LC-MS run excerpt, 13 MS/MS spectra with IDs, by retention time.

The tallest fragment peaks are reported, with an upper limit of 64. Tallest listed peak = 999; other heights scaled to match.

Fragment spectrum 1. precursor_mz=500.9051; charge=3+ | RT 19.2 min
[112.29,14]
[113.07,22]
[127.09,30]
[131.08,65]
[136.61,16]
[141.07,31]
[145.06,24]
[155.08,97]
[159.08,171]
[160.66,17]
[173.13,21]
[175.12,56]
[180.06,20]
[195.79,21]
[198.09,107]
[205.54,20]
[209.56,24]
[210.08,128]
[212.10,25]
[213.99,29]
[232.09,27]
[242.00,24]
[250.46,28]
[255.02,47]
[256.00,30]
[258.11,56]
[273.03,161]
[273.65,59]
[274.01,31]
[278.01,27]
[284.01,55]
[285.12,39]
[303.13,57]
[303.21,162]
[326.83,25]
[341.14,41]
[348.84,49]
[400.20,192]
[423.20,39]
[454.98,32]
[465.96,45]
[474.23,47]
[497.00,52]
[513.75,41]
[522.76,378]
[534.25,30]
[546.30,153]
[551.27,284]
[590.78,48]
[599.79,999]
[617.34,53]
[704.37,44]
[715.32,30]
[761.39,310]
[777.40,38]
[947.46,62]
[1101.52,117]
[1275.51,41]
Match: ASGSPGPGEGSAGGEKR
Estimated probability: 0.99
Source protein: Transcription intermediary factor 1-beta (TRIM28, Q13263)
What each peak is:
y13++: 599.79
y11++: 522.76
y8: 761.39
y12++: 551.27
b2: 159.08
y2: 303.21
y5: 546.30
y12: 1101.52
b3-H2O: 198.09
internal PG: 155.08
a2: 131.08
y10: 947.46
y5++: 273.65
b4: 303.13
y1: 175.12
y6: 617.34
y13-H2O++: 590.78
y10++: 474.23
y7: 704.37
y11-H2O++: 513.75
internal GPGE: 341.14
b4-H2O: 285.12
b2-H2O: 141.07
internal PG-CO: 127.09
internal SGS: 232.09
internal GPG: 212.10
internal SG: 145.06

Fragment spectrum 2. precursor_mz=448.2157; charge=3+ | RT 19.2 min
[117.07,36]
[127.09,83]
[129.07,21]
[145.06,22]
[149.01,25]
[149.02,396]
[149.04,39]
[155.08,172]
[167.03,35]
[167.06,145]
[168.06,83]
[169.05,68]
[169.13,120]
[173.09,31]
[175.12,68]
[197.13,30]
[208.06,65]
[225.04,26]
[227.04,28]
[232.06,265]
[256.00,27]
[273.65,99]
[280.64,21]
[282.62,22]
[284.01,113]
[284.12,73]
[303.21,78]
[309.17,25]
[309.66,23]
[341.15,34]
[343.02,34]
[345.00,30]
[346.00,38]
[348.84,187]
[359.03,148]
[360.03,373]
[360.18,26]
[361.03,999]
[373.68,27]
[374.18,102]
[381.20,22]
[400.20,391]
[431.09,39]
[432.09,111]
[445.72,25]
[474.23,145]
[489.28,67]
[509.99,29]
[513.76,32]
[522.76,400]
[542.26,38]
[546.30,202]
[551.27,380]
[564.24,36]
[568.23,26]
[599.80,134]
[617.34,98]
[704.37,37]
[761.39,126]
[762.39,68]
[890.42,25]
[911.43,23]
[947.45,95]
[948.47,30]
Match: GSPGPGEGSAGGEKR
Estimated probability: 0.99
Source protein: Transcription intermediary factor 1-beta (TRIM28, Q13263)
What each peak is:
y11++: 522.76
y13+++: 400.20
y12++: 551.27
y5: 546.30
y10++: 474.23
y13++: 599.80
y8: 761.39
y5++: 273.65
y6: 617.34
y10: 947.45
y2: 303.21
internal PGE: 284.12
y1: 175.12
y4: 489.28
y12-H2O++: 542.26
y7: 704.37
b7-H2O: 564.24
a2: 117.07
internal GPGE: 341.15
y11-H2O++: 513.76
y6++: 309.17
y9: 890.42
y9++: 445.72
y8++: 381.20
b2: 145.06

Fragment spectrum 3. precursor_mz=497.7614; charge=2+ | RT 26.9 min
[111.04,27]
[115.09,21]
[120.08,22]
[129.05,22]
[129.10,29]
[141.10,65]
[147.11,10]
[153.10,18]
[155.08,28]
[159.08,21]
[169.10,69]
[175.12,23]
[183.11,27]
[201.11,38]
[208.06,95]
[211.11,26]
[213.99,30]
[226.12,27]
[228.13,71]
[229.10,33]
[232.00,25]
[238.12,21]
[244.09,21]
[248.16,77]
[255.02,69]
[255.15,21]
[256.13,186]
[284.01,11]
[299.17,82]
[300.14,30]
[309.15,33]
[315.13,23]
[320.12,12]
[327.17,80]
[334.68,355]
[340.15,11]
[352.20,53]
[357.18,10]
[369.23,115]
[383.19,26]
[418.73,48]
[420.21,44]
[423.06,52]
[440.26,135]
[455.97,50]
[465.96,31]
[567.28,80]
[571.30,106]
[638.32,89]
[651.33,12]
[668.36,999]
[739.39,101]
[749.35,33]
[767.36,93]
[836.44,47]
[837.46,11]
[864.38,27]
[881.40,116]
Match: TGPAPMAPPR
Estimated probability: 0.99
Source protein: Transcription intermediary factor 1-beta (TRIM28, Q13263)
What each peak is:
y6: 668.36
y6++: 334.68
b3: 256.13
y4: 440.26
y3: 369.23
y5: 571.30
y7: 739.39
a4: 299.17
b4: 327.17
a3: 228.13
internal PA: 169.10
internal PA-CO: 141.10
y3-NH3: 352.20
y8++: 418.73
y8: 836.44
internal PM-CO: 201.11
b4-H2O: 309.15
internal PM: 229.10
internal APM: 300.14
internal GP: 155.08
internal GPA: 226.12
y1: 175.12
b3-H2O: 238.12
y2-NH3: 255.15
b2: 159.08
y6-NH3: 651.33

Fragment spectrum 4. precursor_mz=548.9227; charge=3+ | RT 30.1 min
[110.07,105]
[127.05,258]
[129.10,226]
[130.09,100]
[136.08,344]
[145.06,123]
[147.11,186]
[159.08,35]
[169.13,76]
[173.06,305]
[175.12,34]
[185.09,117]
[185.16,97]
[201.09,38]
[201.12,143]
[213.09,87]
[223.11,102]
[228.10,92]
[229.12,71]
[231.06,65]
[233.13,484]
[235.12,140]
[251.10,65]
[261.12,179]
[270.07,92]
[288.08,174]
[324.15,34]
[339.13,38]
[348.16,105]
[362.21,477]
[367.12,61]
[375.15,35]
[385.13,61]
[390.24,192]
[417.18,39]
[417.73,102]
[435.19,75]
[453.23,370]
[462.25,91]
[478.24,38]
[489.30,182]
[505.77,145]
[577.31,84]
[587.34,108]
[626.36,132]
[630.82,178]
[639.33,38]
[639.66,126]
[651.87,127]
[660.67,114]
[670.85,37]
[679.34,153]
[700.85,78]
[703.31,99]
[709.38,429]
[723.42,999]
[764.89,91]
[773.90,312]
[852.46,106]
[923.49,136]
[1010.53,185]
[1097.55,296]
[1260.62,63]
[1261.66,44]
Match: GDDPYSSAEPHVSGVK
Estimated probability: 0.99
Source protein: Transcription intermediary factor 1-beta (TRIM28, Q13263)
What each peak is:
y7: 723.42
internal PY-CO: 233.13
y7++: 362.21
y13+++: 453.23
Y immonium: 136.08
b2: 173.06
y11: 1097.55
y1-H2O: 129.10
y4: 390.24
y1: 147.11
y10: 1010.53
y5: 489.30
internal PY: 261.12
y12++: 630.82
b3: 288.08
y13++: 679.34
y10++: 505.77
internal PH: 235.12
y9: 923.49
y6: 626.36
a2: 145.06
internal DP-CO: 185.09
y8: 852.46
internal PYS: 348.16
H immonium: 110.07
internal YS-CO: 223.11
y8-H2O++: 417.73
y1-NH3: 130.09
b3-H2O: 270.07
y9++: 462.25
internal DP: 213.09
internal PHVSGV: 577.31
internal PYSS: 435.19
internal YS: 251.10
internal DD: 231.06
y12: 1260.62
b4-H2O: 367.12
b4: 385.13
internal PHVSG: 478.24
internal AE: 201.09
internal SSAE: 375.15
internal SA: 159.08

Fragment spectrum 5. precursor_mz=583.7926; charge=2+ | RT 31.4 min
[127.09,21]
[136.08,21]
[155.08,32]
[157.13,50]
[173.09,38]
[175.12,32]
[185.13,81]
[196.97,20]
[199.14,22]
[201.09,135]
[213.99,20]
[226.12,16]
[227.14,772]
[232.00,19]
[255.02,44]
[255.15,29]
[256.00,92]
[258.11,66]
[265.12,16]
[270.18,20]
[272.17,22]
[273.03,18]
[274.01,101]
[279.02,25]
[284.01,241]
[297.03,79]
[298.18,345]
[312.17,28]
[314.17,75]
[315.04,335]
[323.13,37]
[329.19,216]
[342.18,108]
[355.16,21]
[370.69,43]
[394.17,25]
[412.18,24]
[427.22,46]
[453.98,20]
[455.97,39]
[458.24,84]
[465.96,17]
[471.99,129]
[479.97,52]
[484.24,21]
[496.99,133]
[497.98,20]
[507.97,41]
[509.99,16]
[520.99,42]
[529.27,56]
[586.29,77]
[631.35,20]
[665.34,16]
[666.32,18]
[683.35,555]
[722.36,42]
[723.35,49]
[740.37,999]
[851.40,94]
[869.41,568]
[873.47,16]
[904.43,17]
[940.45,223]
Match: (ac)-ALAEGPGAEGPR
Estimated probability: 0.99
Source protein: Transcription intermediary factor 1-beta (TRIM28, Q13263)
What each peak is:
y8: 740.37
b2: 227.14
y9: 869.41
y7: 683.35
b3: 298.18
y10: 940.45
y3: 329.19
internal AE: 201.09
y7++: 342.18
y9-H2O: 851.40
y4: 458.24
internal LA: 185.13
y6: 586.29
internal LAE: 314.17
internal AEG: 258.11
y5: 529.27
internal LA-CO: 157.13
y8-NH3: 723.35
b4: 427.22
y8++: 370.69
y8-H2O: 722.36
internal AE-CO: 173.09
y1: 175.12
internal GP: 155.08
y2-NH3: 255.15
y3-NH3: 312.17
internal PGAEG: 412.18
y2: 272.17
a2: 199.14
b5: 484.24
internal GP-CO: 127.09
internal AEGP: 355.16
a3: 270.18
y7-NH3: 666.32
internal PGA: 226.12
y7-H2O: 665.34

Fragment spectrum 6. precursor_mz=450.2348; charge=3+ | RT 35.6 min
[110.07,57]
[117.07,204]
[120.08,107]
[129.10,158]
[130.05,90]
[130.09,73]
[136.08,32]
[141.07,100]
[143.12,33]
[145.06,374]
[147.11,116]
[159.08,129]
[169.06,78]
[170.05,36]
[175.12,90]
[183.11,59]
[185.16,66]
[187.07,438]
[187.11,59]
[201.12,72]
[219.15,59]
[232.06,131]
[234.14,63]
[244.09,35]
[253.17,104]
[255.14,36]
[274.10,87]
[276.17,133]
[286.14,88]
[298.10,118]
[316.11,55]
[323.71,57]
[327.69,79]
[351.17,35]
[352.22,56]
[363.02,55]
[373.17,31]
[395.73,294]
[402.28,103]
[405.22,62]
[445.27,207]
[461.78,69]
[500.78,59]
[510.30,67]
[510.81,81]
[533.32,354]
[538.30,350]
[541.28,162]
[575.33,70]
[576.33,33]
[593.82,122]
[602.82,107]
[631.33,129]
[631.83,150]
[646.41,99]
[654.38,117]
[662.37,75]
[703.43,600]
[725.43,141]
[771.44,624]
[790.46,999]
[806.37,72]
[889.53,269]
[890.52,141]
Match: SGEGEVSGLMRKV
Estimated probability: 0.99
Source protein: Transcription intermediary factor 1-beta (TRIM28, Q13263)
What each peak is:
y7: 790.46
y6: 703.43
internal GE: 187.07
b2: 145.06
y4: 533.32
y10++: 538.30
y7++: 395.73
y8: 889.53
y8++: 445.27
a2: 117.07
y12++ isotope: 631.83
y12++: 631.33
internal GE-CO: 159.08
y11-H2O++: 593.82
internal EGE-H2O: 298.10
y11++: 602.82
y3: 402.28
y5: 646.41
internal GEV: 286.14
b3: 274.10
internal GE-H2O: 169.06
y9-H2O++: 500.78
internal VS: 187.11
y5++: 323.71
y6++: 352.22
internal EGE: 316.11
internal GEG: 244.09
internal GEVS: 373.17

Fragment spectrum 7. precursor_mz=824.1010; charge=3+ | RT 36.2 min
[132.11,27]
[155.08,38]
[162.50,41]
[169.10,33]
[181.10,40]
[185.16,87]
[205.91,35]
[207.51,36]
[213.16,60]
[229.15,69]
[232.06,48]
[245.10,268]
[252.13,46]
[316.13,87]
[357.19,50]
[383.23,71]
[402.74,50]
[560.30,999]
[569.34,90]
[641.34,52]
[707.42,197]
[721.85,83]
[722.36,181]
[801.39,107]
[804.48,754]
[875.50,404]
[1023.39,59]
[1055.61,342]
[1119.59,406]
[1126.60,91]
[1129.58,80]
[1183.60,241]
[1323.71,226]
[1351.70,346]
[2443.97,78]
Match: IVAERPGTNSTGPAPM(ox)APPRAPGPL
Estimated probability: 0.90
Source protein: Transcription intermediary factor 1-beta (TRIM28, Q13263)
What each peak is:
y11++: 560.30
y8: 804.48
y11: 1119.59
y9: 875.50
b14: 1351.70
y11-CH4SO: 1055.61
internal PM(ox): 245.10
b12: 1183.60
y7: 707.42
b11: 1126.60
b5: 569.34
a2: 185.16
internal APM(ox): 316.13
y23++: 1129.58
y4: 383.23
y2: 229.15
b2: 213.16
internal AER: 357.19
y8++: 402.74
internal PGP: 252.13
internal PG: 155.08
internal PA: 169.10

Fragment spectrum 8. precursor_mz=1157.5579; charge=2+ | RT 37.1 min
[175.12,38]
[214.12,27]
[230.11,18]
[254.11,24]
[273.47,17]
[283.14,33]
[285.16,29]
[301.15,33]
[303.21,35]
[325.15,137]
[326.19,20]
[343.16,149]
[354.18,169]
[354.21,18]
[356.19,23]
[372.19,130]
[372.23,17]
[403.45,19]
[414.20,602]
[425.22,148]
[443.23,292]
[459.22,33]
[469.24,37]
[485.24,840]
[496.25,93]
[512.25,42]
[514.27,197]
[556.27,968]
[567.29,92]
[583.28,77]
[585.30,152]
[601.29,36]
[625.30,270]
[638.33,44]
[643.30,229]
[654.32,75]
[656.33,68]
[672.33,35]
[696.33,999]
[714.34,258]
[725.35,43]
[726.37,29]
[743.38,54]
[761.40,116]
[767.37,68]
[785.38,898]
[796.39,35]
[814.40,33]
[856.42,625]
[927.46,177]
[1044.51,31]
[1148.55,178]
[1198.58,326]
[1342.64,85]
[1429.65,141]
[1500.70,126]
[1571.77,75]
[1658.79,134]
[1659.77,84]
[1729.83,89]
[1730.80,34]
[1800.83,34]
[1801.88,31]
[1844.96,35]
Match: AAAASAAAASAASGSPGPGEGSAGGEKR
Estimated probability: 0.99
Source protein: Transcription intermediary factor 1-beta (TRIM28, Q13263)
What each peak is:
y20-H2O++: 856.42
y13: 1198.58
b6: 443.23
y14++: 643.30
b7: 514.27
precursor-H2O++: 1148.55
y22-H2O++: 927.46
b5-H2O: 354.18
b8: 585.30
b6-H2O: 425.22
y16: 1429.65
y19: 1658.79
b5: 372.19
y17: 1500.70
y8: 761.40
b7-H2O: 496.25
b8-H2O: 567.29
y20: 1729.83
y15: 1342.64
y18: 1571.77
b9: 656.33
b10: 743.38
b9-H2O: 638.33
b10-H2O: 725.35
y1: 175.12
y2: 303.21
b11-H2O: 796.39
y21: 1800.83
b11: 814.40
internal AAAS: 301.15
y11: 1044.51
b4: 285.16
b3: 214.12
internal AAS: 230.11

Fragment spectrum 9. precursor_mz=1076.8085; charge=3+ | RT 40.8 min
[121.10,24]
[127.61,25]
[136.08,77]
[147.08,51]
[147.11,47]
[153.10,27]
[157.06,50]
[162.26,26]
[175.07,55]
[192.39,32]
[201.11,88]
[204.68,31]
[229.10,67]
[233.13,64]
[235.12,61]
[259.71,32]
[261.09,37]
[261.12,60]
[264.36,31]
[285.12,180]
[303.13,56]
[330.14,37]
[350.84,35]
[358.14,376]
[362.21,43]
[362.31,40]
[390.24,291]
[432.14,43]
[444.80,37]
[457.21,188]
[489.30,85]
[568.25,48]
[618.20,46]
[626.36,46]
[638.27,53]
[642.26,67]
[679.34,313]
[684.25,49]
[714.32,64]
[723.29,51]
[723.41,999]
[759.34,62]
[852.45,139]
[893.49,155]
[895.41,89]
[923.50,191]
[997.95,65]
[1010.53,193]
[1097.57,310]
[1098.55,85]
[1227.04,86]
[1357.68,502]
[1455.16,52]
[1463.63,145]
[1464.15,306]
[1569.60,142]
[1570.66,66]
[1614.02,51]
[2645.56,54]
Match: SSQPMEVQEGYGFGSGDDPYSSAEPHVSGVK
Estimated probability: 0.90
Source protein: Transcription intermediary factor 1-beta (TRIM28, Q13263)
What each peak is:
y7: 723.41
y13: 1357.68
internal PME: 358.14
y13++: 679.34
y11: 1097.57
y4: 390.24
y10: 1010.53
y9: 923.50
internal PMEV: 457.21
b3-H2O: 285.12
b28++: 1463.63
y8: 852.45
internal PM-CO: 201.11
y24-NH3++: 1227.04
y5: 489.30
Y immonium: 136.08
b6-H2O: 642.26
internal PM: 229.10
internal PY-CO: 233.13
internal PMEVQE: 714.32
b7: 759.34
internal PH: 235.12
internal PY: 261.12
b3: 303.13
b2: 175.07
a2: 147.08
b2-H2O: 157.06
y1: 147.11
y6: 626.36
y7++: 362.21
internal ME: 261.09

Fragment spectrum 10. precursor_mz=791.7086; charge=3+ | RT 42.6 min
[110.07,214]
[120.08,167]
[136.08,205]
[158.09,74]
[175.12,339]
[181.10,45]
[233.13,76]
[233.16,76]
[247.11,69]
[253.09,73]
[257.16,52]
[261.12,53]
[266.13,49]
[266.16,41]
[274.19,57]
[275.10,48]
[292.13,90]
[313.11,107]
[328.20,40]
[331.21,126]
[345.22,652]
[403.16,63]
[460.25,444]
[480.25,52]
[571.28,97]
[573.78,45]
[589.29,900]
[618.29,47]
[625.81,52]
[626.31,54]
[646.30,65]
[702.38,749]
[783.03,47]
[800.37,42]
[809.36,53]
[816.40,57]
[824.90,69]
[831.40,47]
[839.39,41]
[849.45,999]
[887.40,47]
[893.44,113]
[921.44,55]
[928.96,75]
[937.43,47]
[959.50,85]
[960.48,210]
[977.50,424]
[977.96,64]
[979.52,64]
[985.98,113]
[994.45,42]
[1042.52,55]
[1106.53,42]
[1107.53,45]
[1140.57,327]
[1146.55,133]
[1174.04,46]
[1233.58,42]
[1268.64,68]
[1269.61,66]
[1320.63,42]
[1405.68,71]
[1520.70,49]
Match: C(cam)Q(deam)LNAHKDHQYQFLEDAVR
Estimated probability: 0.95
Alternatives: C(cam)QLNAHKDHQYQFLEDAVR selected as M+1 - 0.05
Source protein: Transcription intermediary factor 1-beta (TRIM28, Q13263)
What each peak is (top candidate):
y7: 849.45
y5: 589.29
y6: 702.38
y3: 345.22
y4: 460.25
y8: 977.50
y1: 175.12
y9: 1140.57
H immonium: 110.07
y8-NH3: 960.48
Y immonium: 136.08
F immonium: 120.08
y14++: 893.44
y16++: 985.98
y5-H2O: 571.28
internal QY: 292.13
y8-H2O: 959.50
y15++: 928.96
y1-NH3: 158.09
internal DH: 253.09
y11: 1405.68
y10: 1268.64
b3: 403.16
y2: 274.19
y13-NH3++: 816.40
y17++: 1042.52
y10-H2O++ isotope: 626.31
y10-H2O++: 625.81
y2-NH3: 257.16
y8-H2O++: 480.25
internal HQ: 266.13
y12: 1520.70
internal HK: 266.16
y3-NH3: 328.20

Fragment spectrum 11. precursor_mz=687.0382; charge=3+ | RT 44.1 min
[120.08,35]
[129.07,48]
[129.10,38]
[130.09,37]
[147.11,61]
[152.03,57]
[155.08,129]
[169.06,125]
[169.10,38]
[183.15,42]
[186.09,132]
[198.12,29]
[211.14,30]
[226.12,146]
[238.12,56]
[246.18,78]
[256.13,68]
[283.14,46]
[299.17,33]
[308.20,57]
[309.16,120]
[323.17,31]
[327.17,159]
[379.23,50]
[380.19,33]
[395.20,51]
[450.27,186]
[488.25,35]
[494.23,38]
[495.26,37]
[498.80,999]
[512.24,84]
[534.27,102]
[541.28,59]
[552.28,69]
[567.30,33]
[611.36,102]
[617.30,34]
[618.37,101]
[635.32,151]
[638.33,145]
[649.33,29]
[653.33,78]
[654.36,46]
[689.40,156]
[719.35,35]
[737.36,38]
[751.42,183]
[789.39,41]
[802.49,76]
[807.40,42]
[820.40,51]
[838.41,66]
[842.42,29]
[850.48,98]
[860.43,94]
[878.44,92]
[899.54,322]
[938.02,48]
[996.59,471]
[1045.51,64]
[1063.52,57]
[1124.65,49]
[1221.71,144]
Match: GQPGTAPAGTPGAPPLAGMAIVK
Estimated probability: 0.99
Source protein: Transcription intermediary factor 1-beta (TRIM28, Q13263)
What each peak is:
y10++: 498.80
y10: 996.59
y9: 899.54
y9++: 450.27
internal PGTA: 327.17
y7: 689.40
internal QP: 226.12
y13: 1221.71
b2: 186.09
internal PG: 155.08
b2-NH3: 169.06
y13++: 611.36
y6: 618.37
b6: 512.24
y2: 246.18
y8: 802.49
internal PGT: 256.13
b10: 838.41
b13-H2O: 1045.51
y1: 147.11
internal PLAGMA: 541.28
b13: 1063.52
internal PPL: 308.20
internal PGT-H2O: 238.12
b10-H2O: 820.40
internal APPL: 379.23
y12: 1124.65
internal AG: 129.07
b3: 283.14
internal PL-CO: 183.15
b9: 737.36
internal AP: 169.10
y1-H2O: 129.10
b6-H2O: 494.23
y1-NH3: 130.09
internal PGTAPA: 495.26
b9-H2O: 719.35
internal PPLAGM: 567.30
internal PGAP: 323.17
internal PL: 211.14
internal QP-CO: 198.12

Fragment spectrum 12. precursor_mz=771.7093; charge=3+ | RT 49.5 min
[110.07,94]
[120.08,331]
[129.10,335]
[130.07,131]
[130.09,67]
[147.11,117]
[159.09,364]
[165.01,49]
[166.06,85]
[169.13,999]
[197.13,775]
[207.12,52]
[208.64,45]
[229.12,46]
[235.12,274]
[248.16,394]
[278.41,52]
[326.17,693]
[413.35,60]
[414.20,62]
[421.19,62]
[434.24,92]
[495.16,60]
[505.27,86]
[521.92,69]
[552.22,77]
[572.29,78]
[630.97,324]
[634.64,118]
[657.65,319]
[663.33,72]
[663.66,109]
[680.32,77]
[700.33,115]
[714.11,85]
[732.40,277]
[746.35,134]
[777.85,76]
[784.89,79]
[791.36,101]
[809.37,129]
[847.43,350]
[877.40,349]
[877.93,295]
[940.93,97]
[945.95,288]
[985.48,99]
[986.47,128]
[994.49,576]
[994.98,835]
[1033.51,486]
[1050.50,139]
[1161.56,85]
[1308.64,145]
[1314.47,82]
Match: PVEPHGEMKFQWDLNAWTK
Estimated probability: 0.99
Source protein: Transcription intermediary factor 1-beta (TRIM28, Q13263)
What each peak is:
a2: 169.13
y16++ isotope: 994.98
b2: 197.13
b3: 326.17
y16++: 994.49
y8: 1033.51
y2: 248.16
W immonium: 159.09
y7: 847.43
y1-H2O: 129.10
F immonium: 120.08
y15++: 945.95
y6: 732.40
internal PH: 235.12
y10: 1308.64
y17-NH3++: 1050.50
b7: 746.35
y1: 147.11
b13++: 791.36
y16-H2O++: 985.48
H immonium: 110.07
y3: 434.24
y4: 505.27
y9: 1161.56
y9-H2O++: 572.29
internal PHGEM: 552.22
internal PHGEMK: 680.32
y1-NH3: 130.09
internal DLNA: 414.20
internal EPHG: 421.19
internal PH-CO: 207.12
internal VE: 229.12

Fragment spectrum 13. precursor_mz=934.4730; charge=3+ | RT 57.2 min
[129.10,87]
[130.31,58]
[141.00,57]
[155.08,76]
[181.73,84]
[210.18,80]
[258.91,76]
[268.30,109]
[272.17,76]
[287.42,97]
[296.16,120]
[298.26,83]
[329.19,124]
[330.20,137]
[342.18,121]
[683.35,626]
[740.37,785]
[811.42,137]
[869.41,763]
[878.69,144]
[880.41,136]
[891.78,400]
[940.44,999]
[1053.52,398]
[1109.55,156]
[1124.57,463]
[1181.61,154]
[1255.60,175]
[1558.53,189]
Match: GAPPTATEGPETKPVLMALAEGPGAEGPR
Estimated probability: 0.90
Source protein: Transcription intermediary factor 1-beta (TRIM28, Q13263)
What each peak is:
y10: 940.44
y8: 740.37
y9: 869.41
y7: 683.35
y12: 1124.57
y27+++: 891.78
y11: 1053.52
y13: 1255.60
y3: 329.19
y7++: 342.18
internal PPT: 296.16
internal GP: 155.08

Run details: Sample species: Homo sapiens. Fragmentation = HCD.